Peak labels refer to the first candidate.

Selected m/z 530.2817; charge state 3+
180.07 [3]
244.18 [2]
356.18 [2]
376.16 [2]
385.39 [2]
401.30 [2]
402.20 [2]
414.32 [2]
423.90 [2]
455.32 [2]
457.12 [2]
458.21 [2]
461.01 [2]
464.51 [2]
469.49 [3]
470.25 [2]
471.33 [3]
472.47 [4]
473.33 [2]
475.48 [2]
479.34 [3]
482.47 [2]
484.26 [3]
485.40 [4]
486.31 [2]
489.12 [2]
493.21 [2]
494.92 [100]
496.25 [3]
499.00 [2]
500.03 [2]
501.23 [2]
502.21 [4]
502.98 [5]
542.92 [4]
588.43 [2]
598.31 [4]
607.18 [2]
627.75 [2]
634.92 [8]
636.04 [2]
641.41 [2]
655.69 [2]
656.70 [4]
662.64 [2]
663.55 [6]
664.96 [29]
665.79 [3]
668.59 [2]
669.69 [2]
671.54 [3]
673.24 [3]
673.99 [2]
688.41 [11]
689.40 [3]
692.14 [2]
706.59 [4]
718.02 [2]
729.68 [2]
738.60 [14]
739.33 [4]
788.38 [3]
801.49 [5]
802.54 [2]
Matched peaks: 469.49: y8²⁺, 502.21: y4, 542.92: y9²⁺, 664.96: y11²⁺, 688.41: y6, 689.40: y6+i, 718.02: b12²⁺, 738.60: y12²⁺, 788.38: b6, 801.49: y7, 802.54: y7+i
Candidates, best first:
  LM[Oxidation]DEFK[Label:13C(6)15N(2)]IGELFSK[Label:13C(6)15N(2)]: confident, 99%
Modifications: oxidation on M2, a heavy SILAC label on K6 and a heavy SILAC label on K13
Molecular formula: C60[13C]12H113N11[15N]4O22S
Monoisotopic mass: 1587.8189 Da
Precursor mass error: +2.7 ppm
Matched intensity: 26%
Backbone bonds with an ion: 8 of 12
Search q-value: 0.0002
Protein match: DNA-dependent protein kinase catalytic subunit (PRKDC, P78527)
Order not shown by the fragments: D3-E4, G8-E9, L10-S12

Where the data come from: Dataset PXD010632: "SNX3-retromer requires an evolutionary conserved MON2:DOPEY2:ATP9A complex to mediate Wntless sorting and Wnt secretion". The sample under study is from Homo sapiens. Sample conditions: strain: RPE-1; material: cell lysate; extract: GFP nanotrap immunoprecipitation; silac channels: GFP (light), GFP-SNX3 (medium), GFP-SNX12 (heavy). Protease for the digest: trypsin. MS/MS on LTQ Orbitrap Velos, fragmentation by CID. Fragment m/z values are accurate only to about 0.5.